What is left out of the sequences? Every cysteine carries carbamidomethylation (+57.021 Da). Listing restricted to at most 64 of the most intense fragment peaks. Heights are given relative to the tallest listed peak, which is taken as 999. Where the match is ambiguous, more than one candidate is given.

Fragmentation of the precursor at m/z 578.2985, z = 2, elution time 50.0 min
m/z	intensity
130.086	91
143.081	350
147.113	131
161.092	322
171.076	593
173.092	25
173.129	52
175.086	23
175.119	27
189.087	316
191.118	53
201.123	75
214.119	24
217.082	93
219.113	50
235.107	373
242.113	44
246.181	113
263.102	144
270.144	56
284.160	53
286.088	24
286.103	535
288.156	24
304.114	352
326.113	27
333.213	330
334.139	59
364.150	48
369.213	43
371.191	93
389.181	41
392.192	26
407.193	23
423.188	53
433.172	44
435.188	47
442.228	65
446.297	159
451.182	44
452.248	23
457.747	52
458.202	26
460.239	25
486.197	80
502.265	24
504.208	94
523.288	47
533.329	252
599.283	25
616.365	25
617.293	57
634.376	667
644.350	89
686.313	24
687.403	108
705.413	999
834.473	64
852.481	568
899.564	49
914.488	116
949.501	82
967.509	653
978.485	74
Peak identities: 130.086: y1-NH3+, 147.113: y1+, 161.092: a2+, 171.076: b2-H2O+, 173.092: int(AT), 173.129: int(SL-CO), 189.087: b2+, 191.118: int(FA-CO), 201.123: int(SL), 217.082: int(TD), 219.113: int(FA), 235.107: int(DF-CO), 246.181: y2+, 263.102: int(DF), 270.144: int(SLS-H2O), 286.103: b3-H2O+, 288.156: int(SLS), 304.114: b3+, 333.213: y3+, 334.139: int(DFA), 364.150: int(TDF), 407.193: int(FATS), 423.188: a4+, 433.172: b4-H2O+, 435.188: int(TDFA), 446.297: y4+, 451.182: b4+, 504.208: b5-H2O+, 533.329: y5+, 616.365: y6-H2O+, 634.376: y6+, 687.403: y7-H2O+, 705.413: y7+, 834.473: y8-H2O+, 852.481: y8+, 949.501: y9-H2O+, 967.509: y9+
Likeliest peptide: STDFATSLSVK 99%
Modified residues: none | Bonds covered: 9 of 10 | Species: Mus musculus | Observed mass: 1154.582 Da | Residues whose order the peaks leave open: S1-T2

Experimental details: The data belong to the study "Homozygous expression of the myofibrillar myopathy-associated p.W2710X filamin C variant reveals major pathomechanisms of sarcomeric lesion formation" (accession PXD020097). The origin of the sample is Mus musculus. Conditions of this sample: material: soleus muscle fiber sarcoplasm, laser-microdissected; extract: tryptic digest. Digestion: trypsin. MS instrument: Q Exactive.